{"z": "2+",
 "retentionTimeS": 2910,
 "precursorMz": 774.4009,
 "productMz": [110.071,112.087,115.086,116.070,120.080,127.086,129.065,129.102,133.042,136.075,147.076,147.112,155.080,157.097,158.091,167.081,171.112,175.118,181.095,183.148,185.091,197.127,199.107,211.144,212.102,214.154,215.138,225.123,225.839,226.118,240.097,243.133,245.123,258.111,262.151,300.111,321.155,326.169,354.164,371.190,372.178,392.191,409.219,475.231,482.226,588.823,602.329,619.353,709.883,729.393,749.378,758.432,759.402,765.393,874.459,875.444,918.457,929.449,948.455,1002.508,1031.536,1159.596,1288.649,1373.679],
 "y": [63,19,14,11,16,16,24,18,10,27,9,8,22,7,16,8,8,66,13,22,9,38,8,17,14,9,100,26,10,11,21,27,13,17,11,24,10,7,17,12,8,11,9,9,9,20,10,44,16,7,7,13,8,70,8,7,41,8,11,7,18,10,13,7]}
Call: ELEQIC(cam)RPIFSR
Probability: 99%
Modifications: carbamidomethylation on C6
Elemental formula: C67H110N20O20S
Calculated monoisotopic mass: 1546.7926 Da
Precursor error: -3.5 ppm
Backbone bonds with an ion: 7 of 11
Protein: Heat shock 70 kDa protein 6 (HSPA6, P17066)
Taxon: Homo sapiens
Stretches of unproven order: Q4-R7, P8-I9
Peaks accounted for:
112.087: Imm-R-17
120.080: Imm-F
133.042: Imm-C(cam)
158.091: y1-17
175.118: y1
183.148: internal PI-28
211.144: internal PI
215.138: a2
225.123: b2-18
243.133: b2
245.123: y2-17
262.151: y2
354.164: b3-18
371.190: internal LEQ
372.178: b3
392.191: y3-17
409.219: y3
482.226: b4-18
588.823: y9^2
602.329: y5-17
619.353: y5
709.883: y11^2
758.432: y6-17
765.393: p-18^2
918.457: y7-17
929.449: b7
1031.536: y8-17
1159.596: y9-17
1288.649: y10-17
1373.679: b11

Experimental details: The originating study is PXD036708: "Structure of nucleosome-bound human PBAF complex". Material from Homo sapiens was analysed. Structural study of the recombinant 13-subunit human PBAF chromatin remodeling complex bound to an in vitro acetylated nucleosome in the ADP-BeF3 state. Cross-linking mass spectrometry of the PBAF-nucleosome complex supported cryo-EM model building; the three runs are repeat injections of one cross-linked sample. Digestion was done with trypsin. Mass spectrometer Q Exactive, fragmentation HCD.